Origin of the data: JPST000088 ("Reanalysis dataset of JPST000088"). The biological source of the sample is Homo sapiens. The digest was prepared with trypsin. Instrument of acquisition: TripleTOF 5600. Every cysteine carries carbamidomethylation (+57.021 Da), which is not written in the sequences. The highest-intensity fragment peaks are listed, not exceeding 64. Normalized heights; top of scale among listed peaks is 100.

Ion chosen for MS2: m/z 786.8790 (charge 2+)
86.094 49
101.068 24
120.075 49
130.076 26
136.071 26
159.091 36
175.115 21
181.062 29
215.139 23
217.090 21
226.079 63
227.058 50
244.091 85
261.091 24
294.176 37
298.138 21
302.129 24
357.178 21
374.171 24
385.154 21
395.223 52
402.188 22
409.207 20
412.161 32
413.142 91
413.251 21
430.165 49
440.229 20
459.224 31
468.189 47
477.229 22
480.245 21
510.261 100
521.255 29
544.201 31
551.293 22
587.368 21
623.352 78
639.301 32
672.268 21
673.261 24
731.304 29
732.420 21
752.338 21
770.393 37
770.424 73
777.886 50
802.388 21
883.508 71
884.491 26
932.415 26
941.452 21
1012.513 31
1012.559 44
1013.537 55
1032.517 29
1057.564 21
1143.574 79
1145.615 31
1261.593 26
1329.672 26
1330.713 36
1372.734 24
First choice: QDWMELFIDTFK
How sure: 0.99
Alternative assignments: none
Modifications: none
Monoisotopic mass: 1571.7330 Da
Mass error: +6.6 ppm
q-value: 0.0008
Species: Homo sapiens
Order taken from the database: Q1-D2, M4-E5, L6-F7, F11-K12
Interpreted peaks: 86.094 immonium L/I, 159.091 immonium W, 226.079 b2-H2O+, 244.091 b2+, 294.176 y2+, 395.223 y3+, 412.161 b3-H2O+, 413.142 b3-NH3+, 430.165 b3+, 510.261 y4+, 623.352 y5+, 883.508 y7+, 932.415 b7-H2O+, 1143.574 y9+, 1329.672 y10+